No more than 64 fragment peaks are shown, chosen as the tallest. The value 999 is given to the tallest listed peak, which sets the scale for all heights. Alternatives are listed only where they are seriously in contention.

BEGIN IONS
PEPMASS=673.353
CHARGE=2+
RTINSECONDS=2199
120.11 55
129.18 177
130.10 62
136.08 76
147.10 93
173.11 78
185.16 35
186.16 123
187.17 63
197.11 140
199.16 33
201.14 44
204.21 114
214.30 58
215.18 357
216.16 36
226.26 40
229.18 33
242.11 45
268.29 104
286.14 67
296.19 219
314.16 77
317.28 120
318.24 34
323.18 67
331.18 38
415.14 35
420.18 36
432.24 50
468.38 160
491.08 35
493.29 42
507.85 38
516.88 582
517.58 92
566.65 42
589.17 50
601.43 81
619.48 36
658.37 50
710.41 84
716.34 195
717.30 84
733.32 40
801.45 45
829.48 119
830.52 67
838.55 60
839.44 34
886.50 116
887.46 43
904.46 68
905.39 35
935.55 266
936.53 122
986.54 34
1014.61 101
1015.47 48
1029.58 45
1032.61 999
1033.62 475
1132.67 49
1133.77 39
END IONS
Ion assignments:
147.10	y1
204.21	y2
317.28	y3
432.24	y4
710.41	y6
838.55	y7
935.55	y8
468.38	y8++
1032.61	y9
516.88	y9++
215.18	b2
314.16	b3
1029.58	b9
129.18	y1-H2O
186.16	y2-H2O
1014.61	y9-H2O
197.11	b2-H2O
296.19	b3-H2O
619.48	b6-NH3
886.50	a8
136.08	imm. Y
839.44	y7 isotope
936.53	y8 isotope
1015.47	y9-H2O isotope
1033.62	y9 isotope
Candidate sequences: {"[Acetyl]-ATVPPKYDDLGK": 0.99}
Modifications: acetylation on the N-terminus
Chemical formula: C61H96N14O20
Theoretical neutral mass: 1344.6925 Da
Matched intensity: 68%
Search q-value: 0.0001
Protein match: Voltage-dependent anion-selective channel protein 2 (A0A913WQV4)
Residues: 2-13
Organism: Exaiptasia diaphana
Order taken from the database: A1-T2, Y7-D8

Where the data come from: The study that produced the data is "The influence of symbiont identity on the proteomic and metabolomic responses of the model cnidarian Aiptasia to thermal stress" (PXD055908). Organism: Exaiptasia diaphana. Sample details: material: host tissue fraction (symbionts removed). The digest was prepared with trypsin. Precursors were fragmented using HCD; instrument: Orbitrap Fusion Lumos. The fragment scans are low resolution (about ±0.5 m/z).